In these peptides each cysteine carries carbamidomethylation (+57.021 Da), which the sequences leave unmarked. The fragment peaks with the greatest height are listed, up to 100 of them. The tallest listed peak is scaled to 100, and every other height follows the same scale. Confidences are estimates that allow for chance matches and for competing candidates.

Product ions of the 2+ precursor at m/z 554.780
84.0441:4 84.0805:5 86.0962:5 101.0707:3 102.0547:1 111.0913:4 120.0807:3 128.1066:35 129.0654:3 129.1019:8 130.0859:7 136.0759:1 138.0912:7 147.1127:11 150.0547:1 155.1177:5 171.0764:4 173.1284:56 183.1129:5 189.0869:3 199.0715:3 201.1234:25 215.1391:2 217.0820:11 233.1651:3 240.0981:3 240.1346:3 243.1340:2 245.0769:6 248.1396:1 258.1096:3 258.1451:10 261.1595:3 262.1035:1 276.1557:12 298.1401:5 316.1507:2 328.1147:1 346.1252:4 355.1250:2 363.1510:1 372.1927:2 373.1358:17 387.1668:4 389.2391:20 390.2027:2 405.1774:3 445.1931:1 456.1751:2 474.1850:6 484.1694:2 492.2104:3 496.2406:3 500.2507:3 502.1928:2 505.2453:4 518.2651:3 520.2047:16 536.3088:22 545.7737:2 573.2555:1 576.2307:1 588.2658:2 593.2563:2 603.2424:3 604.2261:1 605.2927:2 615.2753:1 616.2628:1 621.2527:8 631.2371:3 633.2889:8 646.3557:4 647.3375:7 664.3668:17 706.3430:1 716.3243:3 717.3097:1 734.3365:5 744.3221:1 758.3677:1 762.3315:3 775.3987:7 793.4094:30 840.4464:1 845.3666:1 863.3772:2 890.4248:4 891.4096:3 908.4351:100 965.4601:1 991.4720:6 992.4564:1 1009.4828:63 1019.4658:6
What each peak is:
147.1127  y1 +K
276.1557  y2 +E
389.2391  y3 +L
536.3088  y4 +F
664.3668  y5 +Q
793.4094  y6 +E
908.4351  y7 +D
1009.4828  y8 +T
505.2453  y8++
201.1234  b2 +VT
316.1507  b3 +D
445.1931  b4 +E
573.2555  b5 +Q
129.1019  y1-H2O
130.0859  y1-NH3
258.1451  y2-H2O
646.3557  y5-H2O
647.3375  y5-NH3
775.3987  y6-H2O
890.4248  y7-H2O
891.4096  y7-NH3
991.4720  y8-H2O
992.4564  y8-NH3
496.2406  y8-H2O++
183.1129  b2-H2O
298.1401  b3-H2O
173.1284  a2
545.7737  prec-H2O++
189.0869  int TD-CO
199.0715  int TD-H2O
215.1391  int LE-CO
217.0820  int TD
233.1651  int FL-CO
240.0981  int EQ-H2O
243.1340  int LE
245.0769  int DE
258.1096  int EQ
261.1595  int FL
328.1147  int TDE-H2O
346.1252  int TDE
355.1250  int DEQ-H2O
372.1927  int FLE-H2O
373.1358  int DEQ
387.1668  int EQF-H2O
390.2027  int FLE
405.1774  int EQF
474.1850  int TDEQ
518.2651  int EQFL
520.2047  int DEQF
84.0441  Imm-E-H2O
84.0805  Imm-K-NH3
86.0962  Imm-L/I
101.0707  Imm-Q
102.0547  Imm-E
120.0807  Imm-F
Candidate peptides: {"VTDEQFLEK": "99%"}
Modifications: none; Elemental formula: C49H77N11O18; Calculated monoisotopic mass: 1107.5448 Da; Matched intensity: 80%; Bonds covered: 8 of 8; Species: Pisum sativum; Observed mass: 1107.545 Da; Order not fixed by the main ion series: none

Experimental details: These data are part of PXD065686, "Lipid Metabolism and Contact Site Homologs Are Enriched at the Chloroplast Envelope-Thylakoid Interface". Sample species: Lathyrus oleraceus. Proteins were cut into peptides with trypsin. Mass spectrometer: Orbitrap Eclipse.